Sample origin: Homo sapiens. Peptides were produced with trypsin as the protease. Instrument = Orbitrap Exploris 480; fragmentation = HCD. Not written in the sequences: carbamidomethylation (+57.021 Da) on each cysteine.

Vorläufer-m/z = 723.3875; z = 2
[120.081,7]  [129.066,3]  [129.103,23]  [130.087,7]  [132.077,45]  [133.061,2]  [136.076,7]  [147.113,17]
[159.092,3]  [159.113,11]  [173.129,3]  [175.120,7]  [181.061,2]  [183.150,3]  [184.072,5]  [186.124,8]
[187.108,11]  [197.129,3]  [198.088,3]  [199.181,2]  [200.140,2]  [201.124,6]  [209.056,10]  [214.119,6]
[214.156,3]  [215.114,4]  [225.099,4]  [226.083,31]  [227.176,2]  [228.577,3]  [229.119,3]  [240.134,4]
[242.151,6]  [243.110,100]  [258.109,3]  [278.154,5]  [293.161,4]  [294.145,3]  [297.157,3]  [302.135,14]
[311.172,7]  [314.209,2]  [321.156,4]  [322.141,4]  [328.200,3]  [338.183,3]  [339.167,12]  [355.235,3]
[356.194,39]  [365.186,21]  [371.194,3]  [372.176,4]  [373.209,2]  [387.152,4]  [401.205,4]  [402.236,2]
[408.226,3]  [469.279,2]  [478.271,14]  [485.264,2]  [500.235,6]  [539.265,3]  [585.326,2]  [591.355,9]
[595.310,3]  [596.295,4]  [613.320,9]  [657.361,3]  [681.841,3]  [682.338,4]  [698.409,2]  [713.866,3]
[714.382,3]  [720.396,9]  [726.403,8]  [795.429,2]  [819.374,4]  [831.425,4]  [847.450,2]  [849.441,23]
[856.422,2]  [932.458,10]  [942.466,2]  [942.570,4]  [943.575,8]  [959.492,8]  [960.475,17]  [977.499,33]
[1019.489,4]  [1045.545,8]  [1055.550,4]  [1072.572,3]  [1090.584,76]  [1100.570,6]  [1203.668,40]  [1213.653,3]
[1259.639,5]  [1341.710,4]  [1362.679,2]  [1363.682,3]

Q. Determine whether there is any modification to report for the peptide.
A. None.

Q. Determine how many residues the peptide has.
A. It contains 12 residues.

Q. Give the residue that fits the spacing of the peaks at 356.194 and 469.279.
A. The observed gap, 113.085, agrees with the residue mass of leucine or isoleucine (L/I), 113.084.

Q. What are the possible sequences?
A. NQILQEELLSMK - almost certain, 99%

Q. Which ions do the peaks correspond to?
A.
129.103,y1-H2O
130.087,y1-NH3
147.113,y1
173.129,internal LS-CO
199.181,internal IL-CO
201.124,internal LS
214.156,internal QI-CO
215.114,a2
225.099,b2-H2O
226.083,b2-NH3
227.176,internal IL
242.151,internal QI
243.110,b2
258.109,internal QE
278.154,y2
314.209,internal LLS
328.200,a3
338.183,b3-H2O
339.167,b3-NH3
355.235,internal QIL
356.194,b3
365.186,y3
371.194,internal LQE
372.176,internal EEL
387.152,internal QEE
469.279,b4
478.271,y4
485.264,internal EELL
500.235,internal LQEE
591.355,y5
657.361,y11-H2O++
714.382,p-H2O++
720.396,y6
831.425,y7-H2O
849.441,y7
959.492,y8-H2O
960.475,y8-NH3
977.499,y8
1072.572,y9-H2O
1090.584,y9
1203.668,y10

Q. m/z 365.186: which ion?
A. At m/z 365.186: y3, corresponding to the last 3 residues (SMK), charge 1+.